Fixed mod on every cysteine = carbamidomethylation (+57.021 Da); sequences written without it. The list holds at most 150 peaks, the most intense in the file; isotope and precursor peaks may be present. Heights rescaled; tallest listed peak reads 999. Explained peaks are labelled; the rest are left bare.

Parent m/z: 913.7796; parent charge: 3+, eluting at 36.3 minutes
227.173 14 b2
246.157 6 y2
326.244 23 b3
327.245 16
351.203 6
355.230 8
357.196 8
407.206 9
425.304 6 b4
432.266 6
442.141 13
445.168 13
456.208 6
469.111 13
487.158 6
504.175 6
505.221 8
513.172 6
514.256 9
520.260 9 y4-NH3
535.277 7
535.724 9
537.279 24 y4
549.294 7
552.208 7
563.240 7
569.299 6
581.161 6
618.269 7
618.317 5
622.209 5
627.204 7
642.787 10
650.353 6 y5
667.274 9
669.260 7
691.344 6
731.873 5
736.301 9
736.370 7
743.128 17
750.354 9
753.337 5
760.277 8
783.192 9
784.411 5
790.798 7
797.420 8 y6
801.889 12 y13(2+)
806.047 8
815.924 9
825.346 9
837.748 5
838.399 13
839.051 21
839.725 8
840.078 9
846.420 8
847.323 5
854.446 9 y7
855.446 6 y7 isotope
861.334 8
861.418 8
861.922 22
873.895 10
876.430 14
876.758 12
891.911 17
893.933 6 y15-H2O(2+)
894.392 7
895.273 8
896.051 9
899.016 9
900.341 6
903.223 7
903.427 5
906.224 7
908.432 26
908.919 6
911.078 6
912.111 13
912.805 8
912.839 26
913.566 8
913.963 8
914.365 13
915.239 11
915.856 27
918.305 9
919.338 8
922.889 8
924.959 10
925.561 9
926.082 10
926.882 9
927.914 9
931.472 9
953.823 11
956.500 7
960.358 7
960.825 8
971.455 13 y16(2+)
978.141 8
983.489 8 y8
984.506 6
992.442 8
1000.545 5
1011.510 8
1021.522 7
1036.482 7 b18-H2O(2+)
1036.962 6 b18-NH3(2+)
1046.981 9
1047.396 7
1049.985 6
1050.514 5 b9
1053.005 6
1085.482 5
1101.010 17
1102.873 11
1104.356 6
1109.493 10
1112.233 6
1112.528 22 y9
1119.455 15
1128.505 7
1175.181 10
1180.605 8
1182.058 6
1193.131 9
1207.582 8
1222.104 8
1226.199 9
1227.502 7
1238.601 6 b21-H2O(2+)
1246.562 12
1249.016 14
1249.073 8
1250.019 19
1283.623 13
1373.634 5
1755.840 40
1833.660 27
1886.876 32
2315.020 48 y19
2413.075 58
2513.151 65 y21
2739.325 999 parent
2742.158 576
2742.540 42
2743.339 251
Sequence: LIVVDEEHDSSFKQEEGFIYQAR (probable, 90%)
Mods: none; Mass error: -0.7 ppm; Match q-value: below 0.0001; Protein: Replication restart protein PriA (priA, A0A0H3C3D4); Protein positions: 306-328; Residues the ladder does not order: D5-E7, H8-D9, S11-Q14, Y20-Q21, A22-R23

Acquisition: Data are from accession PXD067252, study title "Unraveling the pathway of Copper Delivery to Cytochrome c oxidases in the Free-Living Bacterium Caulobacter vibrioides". Derived from Caulobacter vibrioides NA1000. Experimental condition: strain: NA1000; material: whole cells. Enzymatic digestion was performed using trypsin. MS used: timsTOF Pro.